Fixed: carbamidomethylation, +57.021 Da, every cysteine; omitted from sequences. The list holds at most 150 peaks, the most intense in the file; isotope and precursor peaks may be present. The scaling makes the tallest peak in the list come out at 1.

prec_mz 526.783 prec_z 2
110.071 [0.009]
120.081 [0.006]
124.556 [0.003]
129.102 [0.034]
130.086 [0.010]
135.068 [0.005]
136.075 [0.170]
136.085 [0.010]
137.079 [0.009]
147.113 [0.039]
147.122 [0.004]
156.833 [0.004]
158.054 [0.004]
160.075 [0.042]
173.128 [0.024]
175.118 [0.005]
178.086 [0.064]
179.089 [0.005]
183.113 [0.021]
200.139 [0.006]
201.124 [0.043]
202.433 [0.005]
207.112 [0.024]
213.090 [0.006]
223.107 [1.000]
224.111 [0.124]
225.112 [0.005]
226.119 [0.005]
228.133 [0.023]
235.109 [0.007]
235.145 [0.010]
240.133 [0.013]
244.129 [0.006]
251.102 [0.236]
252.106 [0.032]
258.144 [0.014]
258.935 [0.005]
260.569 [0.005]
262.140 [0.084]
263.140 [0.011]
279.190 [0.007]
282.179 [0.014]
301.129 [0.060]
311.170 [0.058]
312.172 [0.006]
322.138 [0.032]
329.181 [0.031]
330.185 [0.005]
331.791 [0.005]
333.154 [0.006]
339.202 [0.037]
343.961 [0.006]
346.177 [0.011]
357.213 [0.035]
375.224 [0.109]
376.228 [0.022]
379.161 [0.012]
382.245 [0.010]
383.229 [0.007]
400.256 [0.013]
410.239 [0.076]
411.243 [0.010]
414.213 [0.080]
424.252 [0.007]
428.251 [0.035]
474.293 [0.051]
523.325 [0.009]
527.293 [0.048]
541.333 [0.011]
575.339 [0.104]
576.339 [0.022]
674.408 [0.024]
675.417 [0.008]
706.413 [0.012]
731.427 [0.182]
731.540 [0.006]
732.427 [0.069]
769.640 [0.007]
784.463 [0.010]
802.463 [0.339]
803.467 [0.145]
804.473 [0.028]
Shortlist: {"SYAGVTVIDK": "almost certain, 99%"}
Mods: none
Calculated mass: 1051.5550 Da
Share of listed intensity explained: 81%
Source protein: Kelch-like protein 2 (KLHL2, O95198)
Residues: 582-591
Species: Homo sapiens
Neutral mass: 1051.551 Da
Order not shown by the fragments: S1-Y2
Ions assigned:
- y1-H2O+, 129.102
- y1-NH3+, 130.086
- Y immonium, 136.075
- Y immonium M+1, 137.079
- y1+, 147.113
- internal VT-CO, 173.128
- internal VT-H2O, 183.113
- internal VT, 201.124
- internal YA-CO, 207.112
- a2+, 223.107
- a2+ M+1, 224.111
- a2+ M+2, 225.112
- internal AGV, 228.133
- internal YA, 235.109
- internal GVT-H2O, 240.133
- y2-H2O+, 244.129
- b2+, 251.102
- b2+ M+1, 252.106
- internal GVT, 258.144
- y2+, 262.140
- y2+ M+1, 263.140
- b3+, 322.138
- internal AGVT, 329.181
- internal AGVT M+1, 330.185
- y3-H2O+, 357.213
- y3+, 375.224
- y3+ M+1, 376.228
- b4+, 379.161
- y4+, 474.293
- y5+, 575.339
- y5+ M+1, 576.339
- y6+, 674.408
- y6+ M+1, 675.417
- y7+, 731.427
- y7+ M+1, 732.427
- y8-H2O+, 784.463
- y8+, 802.463
- y8+ M+1, 803.467
- y8+ M+2, 804.473

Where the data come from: Source species: Homo sapiens. The digestion used trypsin. Frag. method: HCD.